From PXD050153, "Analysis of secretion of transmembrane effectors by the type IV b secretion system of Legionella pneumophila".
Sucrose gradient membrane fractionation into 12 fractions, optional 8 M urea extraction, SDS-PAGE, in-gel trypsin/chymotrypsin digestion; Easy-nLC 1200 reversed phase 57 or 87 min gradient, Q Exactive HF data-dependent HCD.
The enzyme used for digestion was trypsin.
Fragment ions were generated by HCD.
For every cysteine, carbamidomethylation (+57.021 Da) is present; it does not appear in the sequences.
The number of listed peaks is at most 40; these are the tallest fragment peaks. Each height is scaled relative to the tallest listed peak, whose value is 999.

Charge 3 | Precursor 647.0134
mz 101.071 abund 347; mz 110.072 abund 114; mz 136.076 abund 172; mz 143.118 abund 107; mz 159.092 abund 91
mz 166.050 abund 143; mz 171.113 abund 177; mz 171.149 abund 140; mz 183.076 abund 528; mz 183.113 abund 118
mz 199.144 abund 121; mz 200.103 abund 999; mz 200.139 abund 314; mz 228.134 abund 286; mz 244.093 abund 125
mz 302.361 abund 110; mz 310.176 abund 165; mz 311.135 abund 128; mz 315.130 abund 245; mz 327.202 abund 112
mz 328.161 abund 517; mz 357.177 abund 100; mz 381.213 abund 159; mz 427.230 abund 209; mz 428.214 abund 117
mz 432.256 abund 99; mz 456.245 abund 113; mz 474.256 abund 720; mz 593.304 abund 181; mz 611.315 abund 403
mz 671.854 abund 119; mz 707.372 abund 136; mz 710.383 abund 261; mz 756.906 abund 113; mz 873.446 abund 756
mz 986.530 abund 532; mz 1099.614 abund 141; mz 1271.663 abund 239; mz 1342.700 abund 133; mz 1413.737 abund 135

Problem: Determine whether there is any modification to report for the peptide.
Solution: No modifications to list.

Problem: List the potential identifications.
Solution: AQQVVAAGDIIYVHPTEK
Confidence: almost certain

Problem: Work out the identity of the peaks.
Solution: b2 at 200.103 | y7 at 873.446 | y4 at 474.256 | y8 at 986.530 | b2-NH3 at 183.076 | b3 at 328.161 | y5 at 611.315 | immonium Q at 101.071 | internal-QV-CO at 200.139 | internal-QV at 228.134 | y6 at 710.383 | internal-AAGD at 315.130 | y11 at 1271.663 | b4 at 427.230 | y5-H2O at 593.304 | internal-VA at 171.113 | immonium Y at 136.076 | y9 at 1099.614 | internal-VV-CO at 171.149 | y13²⁺ at 707.372 | y13 at 1413.737 | y12 at 1342.700 | b3-NH3 at 311.135 | internal-AGD at 244.093 | internal-VV at 199.144 | y12²⁺ at 671.854 | immonium H at 110.072 | y14²⁺ at 756.906 | y4-H2O at 456.245 | internal-QVV at 327.202 | internal-VA-CO at 143.118 | internal-AGDI at 357.177

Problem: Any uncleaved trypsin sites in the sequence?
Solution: No missed sites.

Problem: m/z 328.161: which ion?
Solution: The ion at m/z 328.161 is b3, corresponding to the first 3 residues (AQQ), charge 1+.

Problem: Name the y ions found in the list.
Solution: y4, y5, y6, y7, y8, y9, y11, y12, y13 and y14.